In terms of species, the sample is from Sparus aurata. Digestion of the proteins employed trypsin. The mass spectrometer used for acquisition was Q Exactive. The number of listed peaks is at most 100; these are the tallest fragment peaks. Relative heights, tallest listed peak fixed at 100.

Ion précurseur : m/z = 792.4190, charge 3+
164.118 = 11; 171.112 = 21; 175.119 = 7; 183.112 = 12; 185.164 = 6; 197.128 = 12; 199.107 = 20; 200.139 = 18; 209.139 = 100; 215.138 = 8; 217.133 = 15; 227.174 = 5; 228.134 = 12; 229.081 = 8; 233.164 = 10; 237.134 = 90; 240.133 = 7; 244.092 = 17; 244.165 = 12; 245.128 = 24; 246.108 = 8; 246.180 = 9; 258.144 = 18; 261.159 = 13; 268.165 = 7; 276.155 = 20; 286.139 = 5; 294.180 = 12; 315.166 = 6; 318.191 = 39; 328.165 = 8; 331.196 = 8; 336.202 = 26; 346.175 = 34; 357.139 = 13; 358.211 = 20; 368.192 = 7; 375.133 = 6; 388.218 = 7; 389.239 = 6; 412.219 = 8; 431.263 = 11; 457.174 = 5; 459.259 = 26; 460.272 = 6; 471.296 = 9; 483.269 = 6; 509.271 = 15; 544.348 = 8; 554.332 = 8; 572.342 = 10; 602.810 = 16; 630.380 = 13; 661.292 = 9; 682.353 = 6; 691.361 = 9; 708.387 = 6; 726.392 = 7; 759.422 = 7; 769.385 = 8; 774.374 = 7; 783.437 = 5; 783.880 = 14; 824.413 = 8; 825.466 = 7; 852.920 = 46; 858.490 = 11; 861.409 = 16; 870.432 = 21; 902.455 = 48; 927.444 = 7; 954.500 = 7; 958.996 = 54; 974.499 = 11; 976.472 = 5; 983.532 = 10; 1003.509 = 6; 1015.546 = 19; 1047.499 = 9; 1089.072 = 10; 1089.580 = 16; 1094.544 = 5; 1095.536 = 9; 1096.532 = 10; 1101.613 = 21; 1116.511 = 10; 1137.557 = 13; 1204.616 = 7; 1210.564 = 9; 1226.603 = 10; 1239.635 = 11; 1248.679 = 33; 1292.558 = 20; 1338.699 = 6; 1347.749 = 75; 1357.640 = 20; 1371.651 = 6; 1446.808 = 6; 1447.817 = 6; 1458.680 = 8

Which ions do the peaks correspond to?
276.155 is y2, 389.239 is y3, 691.361 is y6, 1204.616 is y10, 602.810 is y10++, 824.413 is y14++, 852.920 is y15++, 902.455 is y16++, 958.996 is y17++, 1015.546 is y18++, 1089.072 is y19++, 199.107 is b2, 346.175 is b3, 459.259 is b4, 572.342 is b5, 258.144 is y2-H2O, 237.134 is y4-NH3++, 328.165 is b3-H2O, 554.332 is b5-H2O, 171.112 is a2, 431.263 is a4, 544.348 is a5, 358.211 is internal PFL, 471.296 is internal PFLL, 1089.580 is y19++ iso1

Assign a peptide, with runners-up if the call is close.
TPFLLVGTQVDLREDSNTIEK
Match probability: 99%
Probably co-isolated: HVVFGSVVEGLDVVK/2 at m/z 792.44, with 246.180 is y2, 336.202 is b3, 460.272 is y4, 483.269 is b4, 630.380 is y6, 726.392 is b7, 759.422 is y7, 858.490 is y8, 954.500 is b9, 1101.613 is y11, 1239.635 is b12, 1248.679 is y12, 1338.699 is b13, 1347.749 is y13, 1446.808 is y14